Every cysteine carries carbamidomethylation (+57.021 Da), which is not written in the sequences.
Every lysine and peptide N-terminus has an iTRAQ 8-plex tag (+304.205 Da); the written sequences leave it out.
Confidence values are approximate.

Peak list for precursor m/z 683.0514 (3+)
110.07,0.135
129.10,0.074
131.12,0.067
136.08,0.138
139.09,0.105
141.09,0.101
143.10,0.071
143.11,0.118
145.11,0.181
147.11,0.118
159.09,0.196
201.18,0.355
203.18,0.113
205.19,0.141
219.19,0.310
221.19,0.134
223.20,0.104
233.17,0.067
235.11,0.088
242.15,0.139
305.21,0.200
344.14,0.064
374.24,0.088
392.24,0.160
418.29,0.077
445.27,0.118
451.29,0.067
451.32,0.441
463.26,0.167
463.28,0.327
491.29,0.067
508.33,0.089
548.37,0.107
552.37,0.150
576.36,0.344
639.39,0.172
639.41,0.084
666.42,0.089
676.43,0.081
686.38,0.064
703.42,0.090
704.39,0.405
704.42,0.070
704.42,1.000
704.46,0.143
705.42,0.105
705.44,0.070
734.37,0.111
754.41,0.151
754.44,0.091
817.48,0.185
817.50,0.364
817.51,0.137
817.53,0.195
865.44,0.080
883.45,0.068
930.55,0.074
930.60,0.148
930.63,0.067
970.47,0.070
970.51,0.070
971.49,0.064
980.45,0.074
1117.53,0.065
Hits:
1. SALQILFSEDSTK: 99%
Mods: only the fixed ones | Molecular formula: C77[13C]14H151N21[15N]2O29 | Precursor error: -6.6 ppm | Intensity explained: 38% | From protein: UTP4 small subunit processome component (UTP4, A0ABI7W4K8) | Neutral mass: 2046.132 Da | Order not shown by the fragments: none
Annotation: intact tag (305.21) | b1 (392.24) | b2-H2O (445.27) | y1 (451.32) | b2 (463.28) | a3 (548.37) | y2 (552.37) | b3 (576.36) | y3 (639.39) | a4 (676.43) | b4 (704.42) | y4 (754.44) | b5 (817.51) | y5-H2O (865.44) | y5 (883.45) | b6 (930.60) | y6 (970.51)

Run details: This sample is of Felis catus origin. The digestion used trypsin. The mass spectrometer was TripleTOF 5600.